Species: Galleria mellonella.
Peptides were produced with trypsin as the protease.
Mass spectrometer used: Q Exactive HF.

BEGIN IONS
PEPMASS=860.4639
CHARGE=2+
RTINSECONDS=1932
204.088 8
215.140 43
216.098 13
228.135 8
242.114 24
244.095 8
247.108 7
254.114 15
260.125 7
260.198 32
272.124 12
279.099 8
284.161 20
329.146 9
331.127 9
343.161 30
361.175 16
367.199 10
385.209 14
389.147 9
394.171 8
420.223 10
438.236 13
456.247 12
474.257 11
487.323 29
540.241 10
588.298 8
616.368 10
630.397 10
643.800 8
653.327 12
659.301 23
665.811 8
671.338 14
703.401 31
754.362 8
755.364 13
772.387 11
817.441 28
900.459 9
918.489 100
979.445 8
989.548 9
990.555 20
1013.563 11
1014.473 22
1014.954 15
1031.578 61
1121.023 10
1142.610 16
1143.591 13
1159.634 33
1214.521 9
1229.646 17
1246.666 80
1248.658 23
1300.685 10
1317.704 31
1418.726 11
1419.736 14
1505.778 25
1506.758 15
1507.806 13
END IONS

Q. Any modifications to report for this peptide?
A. No, none to report.

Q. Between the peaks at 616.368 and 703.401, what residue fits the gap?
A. For a gap of 87.033, the match is serine (S), with residue mass 87.032.

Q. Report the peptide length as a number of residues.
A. Residues: 16.

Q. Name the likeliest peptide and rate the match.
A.
- ITSTASQLTNSENIIK, probability 0.99

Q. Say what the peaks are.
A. y2+ 260.198; y4+ 487.323; y5+ 616.368; y6+ 703.401; y7+ 817.441; y8+ 918.489; y9+ 1031.578; y10+ 1159.634; y11+ 1246.666; y12+ 1317.704; y14+ 1505.778; b2+ 215.140; b5+ 474.257; y9-H2O+ 1013.563; y10-NH3+ 1142.610; y11-NH3+ 1229.646; y12-NH3+ 1300.685; b3-H2O+ 284.161; b4-H2O+ 385.209; b5-H2O+ 456.247; b7-H2O+ 671.338; int SQ 216.098; int NI 228.135; int STA-H2O 242.114; int EN 244.095; int STA 260.125; int NSE 331.127; int TSTA 361.175

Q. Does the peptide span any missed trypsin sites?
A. Zero missed sites.